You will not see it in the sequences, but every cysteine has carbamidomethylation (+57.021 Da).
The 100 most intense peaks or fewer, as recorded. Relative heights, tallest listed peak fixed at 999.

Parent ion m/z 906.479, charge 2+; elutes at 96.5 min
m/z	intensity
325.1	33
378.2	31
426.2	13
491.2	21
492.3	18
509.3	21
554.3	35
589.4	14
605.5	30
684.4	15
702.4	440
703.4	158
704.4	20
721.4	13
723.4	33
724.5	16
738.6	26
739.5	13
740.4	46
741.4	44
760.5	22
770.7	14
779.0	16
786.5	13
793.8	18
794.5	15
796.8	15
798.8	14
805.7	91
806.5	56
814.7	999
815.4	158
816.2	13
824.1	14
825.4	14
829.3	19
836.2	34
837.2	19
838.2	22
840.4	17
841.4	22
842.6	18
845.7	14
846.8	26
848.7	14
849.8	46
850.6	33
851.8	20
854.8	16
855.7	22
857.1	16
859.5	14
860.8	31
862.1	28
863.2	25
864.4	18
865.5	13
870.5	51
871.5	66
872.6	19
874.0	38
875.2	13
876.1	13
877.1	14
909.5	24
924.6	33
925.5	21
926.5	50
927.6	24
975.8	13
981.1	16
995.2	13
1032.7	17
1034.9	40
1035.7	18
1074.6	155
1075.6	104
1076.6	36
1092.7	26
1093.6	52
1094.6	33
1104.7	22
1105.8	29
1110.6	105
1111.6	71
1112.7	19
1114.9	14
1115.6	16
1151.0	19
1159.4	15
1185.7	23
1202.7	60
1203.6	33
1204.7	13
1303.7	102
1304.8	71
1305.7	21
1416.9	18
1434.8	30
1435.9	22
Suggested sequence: IAPNITQWWPNISGSK - 99%
Modified residues: none
Calculated mass: 1810.9366 Da
Bonds covered: 8 of 15
Measured neutral mass: 1810.943 Da
Fragment matches:
mz,ion
509.3,b5
605.5,y6
702.4,y7
703.4,y7 isotope
738.6,b7
739.5,b7 isotope
805.7,y14-H2O²⁺
814.7,y14²⁺
870.5,y8-H2O
871.5,y8-NH3
872.6,y8-NH3 isotope
924.6,b8
925.5,b8 isotope
1074.6,y9
1075.6,y9 isotope
1092.7,b9-H2O
1093.6,b9-NH3
1094.6,b9-NH3 isotope
1110.6,b9
1111.6,b9 isotope
1202.7,y10
1203.6,y10 isotope
1303.7,y11
1434.8,b12
1435.9,b12 isotope

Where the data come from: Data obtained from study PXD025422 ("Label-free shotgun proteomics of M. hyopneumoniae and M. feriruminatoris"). The study covers Mesomycoplasma hyopneumoniae 232 and Mycoplasma feriruminatoris. Proteins were digested with trypsin. The measurements used LTQ Orbitrap Velos as the mass spectrometer and CID for fragmentation. Low-resolution MS/MS; allow 0.5 m/z on fragment masses.